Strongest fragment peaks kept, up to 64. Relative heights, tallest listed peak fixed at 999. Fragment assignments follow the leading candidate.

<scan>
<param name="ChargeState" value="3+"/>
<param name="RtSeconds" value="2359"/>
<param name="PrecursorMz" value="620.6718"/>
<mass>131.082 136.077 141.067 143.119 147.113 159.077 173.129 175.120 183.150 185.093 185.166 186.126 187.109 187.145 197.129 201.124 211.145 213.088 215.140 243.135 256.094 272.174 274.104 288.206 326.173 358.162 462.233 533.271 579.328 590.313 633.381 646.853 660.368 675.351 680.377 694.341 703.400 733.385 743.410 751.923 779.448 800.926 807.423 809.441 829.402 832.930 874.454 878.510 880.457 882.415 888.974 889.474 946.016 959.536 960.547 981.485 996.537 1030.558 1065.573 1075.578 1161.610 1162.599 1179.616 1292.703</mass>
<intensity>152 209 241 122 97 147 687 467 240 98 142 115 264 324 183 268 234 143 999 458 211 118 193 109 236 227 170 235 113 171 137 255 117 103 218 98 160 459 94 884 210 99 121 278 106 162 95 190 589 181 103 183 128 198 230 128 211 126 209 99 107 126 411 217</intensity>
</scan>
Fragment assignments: 175.120 y1 | 462.233 y4 | 533.271 y5 | 733.385 y7 | 880.457 y8 | 1065.573 y9 | 1179.616 y10 | 590.313 y10^2 | 1292.703 y11 | 646.853 y11^2 | 703.400 y12^2 | 751.923 y13^2 | 809.441 y14^2 | 243.135 b2 | 358.162 b3 | 1161.610 y10-H2O | 1162.599 y10-NH3 | 743.410 y13-NH3^2 | 800.926 y14-NH3^2 | 215.140 a2 | 131.082 internal SA-CO | 141.067 internal SA-H2O | 159.077 internal SA | 173.129 internal LS-CO | 183.150 internal PL-CO | 185.093 internal DP-CO | 201.124 internal LS | 211.145 internal PL | 213.088 internal DP | 326.173 internal DPL
What it could be: {"LEDPLLNK[Carbamidomethyl]FLSAATDR": "90%"}
PTMs: carbamidomethylation on K8
Theoretical neutral mass: 1858.9789 Da
Precursor error: +7.9 ppm
Share of listed intensity explained: 63%
Bonds covered: 11 of 15
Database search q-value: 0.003
Observed mass: 1858.994 Da

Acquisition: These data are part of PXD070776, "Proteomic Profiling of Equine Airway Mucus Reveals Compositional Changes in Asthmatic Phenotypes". The analysed material came from Equus caballus. Proteolytic enzyme: trypsin. Spectra from Q Exactive HF, fragmentation method HCD.